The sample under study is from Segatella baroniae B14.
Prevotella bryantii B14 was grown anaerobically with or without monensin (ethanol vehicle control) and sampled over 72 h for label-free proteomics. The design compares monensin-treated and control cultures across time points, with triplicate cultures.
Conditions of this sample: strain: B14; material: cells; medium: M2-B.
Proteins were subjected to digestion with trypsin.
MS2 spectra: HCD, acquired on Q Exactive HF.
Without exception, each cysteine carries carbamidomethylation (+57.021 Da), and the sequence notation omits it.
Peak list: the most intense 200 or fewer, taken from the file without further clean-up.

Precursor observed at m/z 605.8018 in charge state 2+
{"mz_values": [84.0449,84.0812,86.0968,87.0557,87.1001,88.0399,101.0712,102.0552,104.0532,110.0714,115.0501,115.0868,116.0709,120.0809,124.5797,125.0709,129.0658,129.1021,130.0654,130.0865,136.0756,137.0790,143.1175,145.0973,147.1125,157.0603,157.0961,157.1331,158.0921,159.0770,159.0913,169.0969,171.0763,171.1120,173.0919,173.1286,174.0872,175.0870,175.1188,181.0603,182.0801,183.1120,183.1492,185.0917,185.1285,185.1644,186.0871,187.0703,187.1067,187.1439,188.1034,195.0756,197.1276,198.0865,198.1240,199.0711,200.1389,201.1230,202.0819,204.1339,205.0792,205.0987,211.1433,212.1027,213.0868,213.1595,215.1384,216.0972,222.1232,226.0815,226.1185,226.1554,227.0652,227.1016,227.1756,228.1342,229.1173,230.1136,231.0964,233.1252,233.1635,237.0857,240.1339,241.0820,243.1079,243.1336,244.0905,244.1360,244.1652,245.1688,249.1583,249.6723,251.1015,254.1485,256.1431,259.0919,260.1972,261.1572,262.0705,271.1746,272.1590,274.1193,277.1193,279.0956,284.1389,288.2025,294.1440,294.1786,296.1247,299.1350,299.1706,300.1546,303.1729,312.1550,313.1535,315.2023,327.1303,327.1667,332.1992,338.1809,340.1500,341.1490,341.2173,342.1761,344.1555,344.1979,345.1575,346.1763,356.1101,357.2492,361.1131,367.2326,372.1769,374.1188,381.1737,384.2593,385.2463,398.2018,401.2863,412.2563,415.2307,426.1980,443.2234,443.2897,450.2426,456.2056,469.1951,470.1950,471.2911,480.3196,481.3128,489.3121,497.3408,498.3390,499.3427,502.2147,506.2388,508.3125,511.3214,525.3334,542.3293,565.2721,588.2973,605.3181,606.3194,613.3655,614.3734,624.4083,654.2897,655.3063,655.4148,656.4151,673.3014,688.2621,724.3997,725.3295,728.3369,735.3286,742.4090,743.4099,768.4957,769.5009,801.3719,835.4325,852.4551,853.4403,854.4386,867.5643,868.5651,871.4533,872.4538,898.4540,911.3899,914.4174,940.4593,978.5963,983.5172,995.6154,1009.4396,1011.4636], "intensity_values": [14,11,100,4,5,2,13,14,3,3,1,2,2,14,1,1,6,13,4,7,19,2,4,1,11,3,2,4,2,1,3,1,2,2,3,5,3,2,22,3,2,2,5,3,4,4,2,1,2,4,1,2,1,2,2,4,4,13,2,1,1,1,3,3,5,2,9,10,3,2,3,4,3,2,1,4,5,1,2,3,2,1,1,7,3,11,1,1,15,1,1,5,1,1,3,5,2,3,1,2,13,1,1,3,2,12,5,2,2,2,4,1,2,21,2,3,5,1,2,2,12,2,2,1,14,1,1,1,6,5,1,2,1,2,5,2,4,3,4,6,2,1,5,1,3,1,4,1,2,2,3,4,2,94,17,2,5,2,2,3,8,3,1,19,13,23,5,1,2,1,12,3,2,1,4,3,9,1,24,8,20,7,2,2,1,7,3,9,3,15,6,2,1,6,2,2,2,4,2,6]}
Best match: (pyro)-QDIEEDPIIR
Assignment confidence: 99%
Formula: C52H83N13O20; Calculated monoisotopic mass: 1209.5877 Da; Precursor error: +1.1 ppm; Share of listed intensity explained: 49%; Backbone bonds with an ion: 8 of 9; Source protein: Uncharacterized protein (PBR_2493, D8DZD3); Order taken from the database: Q1-D2
Assigned peaks:
- a1+, 84.0449
- imm L/I, 86.0968
- imm L/I 13C, 87.1001
- imm D, 88.0399
- imm Q, 101.0712
- imm E, 102.0552
- y1-NH3+, 158.0921
- y1+, 175.1188
- PI-CO internal, 183.1492
- DP-CO internal, 185.0917
- a2+, 199.0711
- DI-CO internal, 201.1230
- PI internal, 211.1433
- DP internal, 213.0868
- IE-CO internal, 215.1384
- b2+, 227.0652
- II internal, 227.1756
- DI internal, 229.1173
- EE-CO internal, 231.0964
- EE-H2O internal, 241.0820
- IE internal, 243.1336
- IE internal 13C, 244.1360
- EE internal, 259.0919
- y2-NH3+, 271.1746
- y2+, 288.2025
- a3+, 312.1550
- b3+, 340.1500
- EED-H2O internal, 356.1101
- IEE internal, 372.1769
- EED internal, 374.1188
- y3-NH3+, 384.2593
- y3+, 401.2863
- b4+, 469.1951
- b4+ 13C, 470.1950
- y4-NH3+, 481.3128
- y4+, 498.3390
- y4+ 13C, 499.3427
- y5+, 613.3655
- y5+ 13C, 614.3734
- y6-H2O+, 724.3997
- y6+, 742.4090
- y6+ 13C, 743.4099
- y7-H2O+, 853.4403
- y7-H2O+ 13C, 854.4386
- y7+, 871.4533
- y7+ 13C, 872.4538